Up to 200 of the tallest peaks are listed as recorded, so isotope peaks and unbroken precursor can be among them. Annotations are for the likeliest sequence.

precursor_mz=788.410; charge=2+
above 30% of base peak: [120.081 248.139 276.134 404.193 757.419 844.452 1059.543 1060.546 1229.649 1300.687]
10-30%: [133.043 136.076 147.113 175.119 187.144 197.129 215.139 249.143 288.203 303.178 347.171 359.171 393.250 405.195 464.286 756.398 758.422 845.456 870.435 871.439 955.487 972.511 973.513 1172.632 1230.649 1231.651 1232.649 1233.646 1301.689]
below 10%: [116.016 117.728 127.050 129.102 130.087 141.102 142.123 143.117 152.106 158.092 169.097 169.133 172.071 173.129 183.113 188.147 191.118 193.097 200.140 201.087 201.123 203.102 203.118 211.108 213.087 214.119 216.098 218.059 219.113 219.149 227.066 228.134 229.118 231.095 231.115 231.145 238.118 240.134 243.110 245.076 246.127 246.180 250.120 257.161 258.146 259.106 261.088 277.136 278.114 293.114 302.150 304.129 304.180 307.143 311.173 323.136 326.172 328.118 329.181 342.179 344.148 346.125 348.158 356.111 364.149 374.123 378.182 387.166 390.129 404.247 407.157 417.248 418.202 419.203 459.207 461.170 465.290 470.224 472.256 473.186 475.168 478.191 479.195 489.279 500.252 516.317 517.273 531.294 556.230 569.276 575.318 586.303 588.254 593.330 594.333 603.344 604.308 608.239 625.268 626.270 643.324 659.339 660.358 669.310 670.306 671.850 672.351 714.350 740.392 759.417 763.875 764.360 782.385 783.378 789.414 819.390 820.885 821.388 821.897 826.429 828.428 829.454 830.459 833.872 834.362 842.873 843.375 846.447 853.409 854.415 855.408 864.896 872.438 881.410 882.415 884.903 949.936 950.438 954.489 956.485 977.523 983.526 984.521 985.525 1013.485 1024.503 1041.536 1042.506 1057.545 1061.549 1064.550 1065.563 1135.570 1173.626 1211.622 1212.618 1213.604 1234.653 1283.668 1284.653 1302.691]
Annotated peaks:
- 175.119: y1
- 288.203: y2
- 417.248: y3
- 516.317: y4
- 603.344: y5
- 757.419: y7
- 844.452: y8
- 972.511: y9
- 1059.543: y10
- 1172.632: y11
- 1229.649: y12
- 1300.687: y13
- 276.134: b2
- 347.171: b3
- 404.193: b4
- 517.273: b5
- 604.308: b6
- 158.092: y1-NH3
- 740.392: y7-NH3
- 955.487: y9-NH3
- 1041.536: y10-H2O
- 1212.618: y12-NH3
- 1283.668: y13-NH3
- 586.303: b6-H2O
- 248.139: a2
- 489.279: a5
- 173.129: int(LS-CO)
- 183.113: int(LS-H2O)
- 191.118: int(FA-CO)
- 201.123: int(LS)
- 211.108: int(VE-H2O)
- 216.098: int(SQ)
- 219.113: int(FA)
- 229.118: int(VE)
- 240.134: int(GLS-H2O)
- 258.146: int(GLS)
- 311.173: int(LSQ-H2O)
- 329.181: int(LSQ)
- 470.224: int(PGSVE)
- 120.081: immonium F
- 249.143: a2 isotope
- 277.136: b2 isotope
- 405.195: b4 isotope
- 758.422: y7 isotope
- 845.456: y8 isotope
- 956.485: y9-NH3 isotope
- 973.513: y9 isotope
- 1060.546: y10 isotope
- 1061.549: y10 2nd isotope
- 1173.626: y11 isotope
- 1230.649: y12 isotope
- 1231.651: y12 2nd isotope
- 1301.689: y13 isotope
- 1302.691: y13 2nd isotope
Possible peptides:
#1 [Carbamidomethyl]-AFAGLSQSPGSVELR | 0.70
Neutral mass: 1574.805 Da

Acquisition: This one is from Sus scrofa domesticus. The protease used was trypsin. Spectra were acquired by HCD fragmentation; the instrument was Q Exactive HF.